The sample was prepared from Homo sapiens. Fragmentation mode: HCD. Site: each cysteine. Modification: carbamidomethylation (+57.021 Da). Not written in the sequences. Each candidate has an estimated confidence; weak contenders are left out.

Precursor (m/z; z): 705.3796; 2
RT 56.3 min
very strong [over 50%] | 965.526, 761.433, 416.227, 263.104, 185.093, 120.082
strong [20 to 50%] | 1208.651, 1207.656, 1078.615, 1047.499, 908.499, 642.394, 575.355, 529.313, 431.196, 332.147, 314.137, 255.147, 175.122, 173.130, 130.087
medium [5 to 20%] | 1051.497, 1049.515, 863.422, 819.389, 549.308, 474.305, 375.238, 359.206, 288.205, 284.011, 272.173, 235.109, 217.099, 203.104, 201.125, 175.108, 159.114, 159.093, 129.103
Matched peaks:
y1 +R	175.122
y2 +L	288.205
y3 +S	375.238
y4 +V	474.305
y5 +T	575.355
y6 +W	761.433
y7 +F	908.499
y8 +G	965.526
y9 +L	1078.615
y10 +E	1207.656
b2 +TT	203.104
b3 +E	332.147
b2-H2O	185.093
b3-H2O	314.137
a2	175.108
internal-TV-CO	173.130
internal-TV	201.125
imm F	120.082
imm W	159.093
y10 iso1	1208.651
Candidate sequences: {"TTELGFWTVSLR": 0.99}
PTMs: none
Elemental formula: C65H100N16O19
Calculated monoisotopic mass: 1408.7351 Da
Mass error: +6.8 ppm
Bond coverage: 10 of 11
Order taken from the database: none